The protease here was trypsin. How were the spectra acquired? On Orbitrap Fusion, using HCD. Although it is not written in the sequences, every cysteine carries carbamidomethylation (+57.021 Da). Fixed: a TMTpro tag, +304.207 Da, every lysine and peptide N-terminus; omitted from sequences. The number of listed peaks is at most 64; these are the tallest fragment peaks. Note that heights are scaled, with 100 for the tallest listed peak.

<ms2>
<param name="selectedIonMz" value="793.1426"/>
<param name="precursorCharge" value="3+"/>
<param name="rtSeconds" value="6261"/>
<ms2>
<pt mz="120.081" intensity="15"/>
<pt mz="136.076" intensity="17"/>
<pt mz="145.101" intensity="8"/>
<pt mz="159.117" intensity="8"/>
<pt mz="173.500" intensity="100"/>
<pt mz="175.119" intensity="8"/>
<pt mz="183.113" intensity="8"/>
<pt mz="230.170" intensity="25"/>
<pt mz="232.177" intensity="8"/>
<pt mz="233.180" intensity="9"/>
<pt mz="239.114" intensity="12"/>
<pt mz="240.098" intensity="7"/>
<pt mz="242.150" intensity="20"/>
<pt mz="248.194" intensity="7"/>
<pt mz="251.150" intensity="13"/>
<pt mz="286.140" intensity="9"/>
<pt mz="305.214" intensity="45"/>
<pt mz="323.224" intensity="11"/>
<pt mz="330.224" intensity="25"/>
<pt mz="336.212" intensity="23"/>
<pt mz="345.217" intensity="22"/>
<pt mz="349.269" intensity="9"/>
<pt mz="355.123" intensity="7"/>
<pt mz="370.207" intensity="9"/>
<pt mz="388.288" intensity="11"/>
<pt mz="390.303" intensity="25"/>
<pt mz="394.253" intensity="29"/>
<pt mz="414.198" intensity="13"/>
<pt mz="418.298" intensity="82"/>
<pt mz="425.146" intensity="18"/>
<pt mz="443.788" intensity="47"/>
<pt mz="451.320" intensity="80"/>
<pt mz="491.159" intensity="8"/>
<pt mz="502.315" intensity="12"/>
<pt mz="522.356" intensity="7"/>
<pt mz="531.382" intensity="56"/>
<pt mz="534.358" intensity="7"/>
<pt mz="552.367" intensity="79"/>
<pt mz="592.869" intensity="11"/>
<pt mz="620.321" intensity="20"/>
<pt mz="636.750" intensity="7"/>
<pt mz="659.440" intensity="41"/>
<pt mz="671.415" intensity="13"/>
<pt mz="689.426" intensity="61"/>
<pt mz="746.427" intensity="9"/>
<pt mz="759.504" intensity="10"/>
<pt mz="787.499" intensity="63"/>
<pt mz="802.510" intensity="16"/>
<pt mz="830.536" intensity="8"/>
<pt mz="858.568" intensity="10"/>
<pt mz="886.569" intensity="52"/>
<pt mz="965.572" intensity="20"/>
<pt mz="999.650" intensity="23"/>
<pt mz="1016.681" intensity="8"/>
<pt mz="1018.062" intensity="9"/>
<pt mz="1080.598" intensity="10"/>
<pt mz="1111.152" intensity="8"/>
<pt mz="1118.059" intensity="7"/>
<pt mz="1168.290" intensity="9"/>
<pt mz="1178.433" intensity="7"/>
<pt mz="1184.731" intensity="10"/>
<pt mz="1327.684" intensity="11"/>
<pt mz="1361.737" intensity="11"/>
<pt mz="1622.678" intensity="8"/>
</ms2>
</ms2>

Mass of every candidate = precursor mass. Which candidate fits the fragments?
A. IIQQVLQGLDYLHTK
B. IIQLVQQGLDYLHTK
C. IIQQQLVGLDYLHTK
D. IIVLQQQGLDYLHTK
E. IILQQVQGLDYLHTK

Choice A, IIQQVLQGLDYLHTK. The number of matched b and y ions is 15 for A, 12 for B, 12 for C, 11 for D and 11 for E.

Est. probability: 99%
Peaks accounted for:
m/z 136.076: imm Y
m/z 239.114: HT internal
m/z 242.150: IQ internal
m/z 251.150: LH internal
m/z 286.140: GLD internal
m/z 305.214: whole tag
m/z 336.212: y3-H2O++
m/z 345.217: y3++
m/z 370.207: IQQ internal
m/z 390.303: a1
m/z 414.198: QGLD internal
m/z 418.298: b1
m/z 451.320: y1
m/z 531.382: b2
m/z 534.358: y2-H2O
m/z 552.367: y2
m/z 659.440: b3
m/z 671.415: y3-H2O
m/z 689.426: y3
m/z 746.427: y10++
m/z 759.504: a4
m/z 787.499: b4
m/z 802.510: y4
m/z 858.568: a5
m/z 886.569: b5
m/z 965.572: y5
m/z 999.650: b6
m/z 1080.598: y6
m/z 1184.731: b8
m/z 1361.737: y9-NH3